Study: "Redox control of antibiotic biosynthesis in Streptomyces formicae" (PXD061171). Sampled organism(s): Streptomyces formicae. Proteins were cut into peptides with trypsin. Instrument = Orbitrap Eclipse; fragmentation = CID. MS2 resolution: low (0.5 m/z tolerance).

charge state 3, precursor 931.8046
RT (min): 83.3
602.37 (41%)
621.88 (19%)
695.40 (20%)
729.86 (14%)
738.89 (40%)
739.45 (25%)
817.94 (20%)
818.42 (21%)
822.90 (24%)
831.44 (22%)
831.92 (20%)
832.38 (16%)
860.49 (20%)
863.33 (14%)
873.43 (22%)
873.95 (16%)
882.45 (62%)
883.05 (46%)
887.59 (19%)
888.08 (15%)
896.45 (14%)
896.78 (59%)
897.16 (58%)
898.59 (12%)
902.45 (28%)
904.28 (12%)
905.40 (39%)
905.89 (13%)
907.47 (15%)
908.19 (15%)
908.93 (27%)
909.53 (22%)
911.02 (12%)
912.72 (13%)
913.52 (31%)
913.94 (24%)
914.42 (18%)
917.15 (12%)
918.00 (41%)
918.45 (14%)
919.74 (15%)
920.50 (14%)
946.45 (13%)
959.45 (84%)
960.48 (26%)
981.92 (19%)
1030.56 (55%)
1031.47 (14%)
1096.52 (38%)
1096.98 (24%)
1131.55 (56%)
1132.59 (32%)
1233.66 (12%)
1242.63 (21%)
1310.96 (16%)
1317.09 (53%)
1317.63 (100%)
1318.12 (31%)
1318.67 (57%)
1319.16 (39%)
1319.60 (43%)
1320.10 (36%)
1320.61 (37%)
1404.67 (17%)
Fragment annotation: {"602.37": "y6", "831.44": "y8 +ND", "902.45": "y9 +A", "959.45": "y10 +G", "1030.56": "y11 +A", "1131.55": "y12 +T", "1317.63": "y13 +W", "1404.67": "y14 +S", "1242.63": "b8", "621.88": "b8 2+", "695.40": "b9 2+ +F", "738.89": "b10 2+ +S", "882.45": "b12 2+ +WT", "918.00": "b13 2+ +A", "946.45": "b14 2+ +G", "1096.52": "b17 2+ +AND", "873.43": "b12-H2O 2+", "960.48": "y10 iso1", "1031.47": "y11 iso1", "1132.59": "y12 iso1"}
Call: [TMTpro]-ERPGALWQFSWTAGANDTTAGPR (prob. 90%)
Modifications: a TMTpro tag on the N-terminus
Molecular formula: C118[13C]7H186N34[15N]2O37
Calculated mass: 2792.3955 Da
Precursor mass error: -1.3 ppm
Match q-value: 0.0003
Neutral mass: 2792.392 Da
Stretches of unproven order: E1-Q8, N16-D17, T18-R23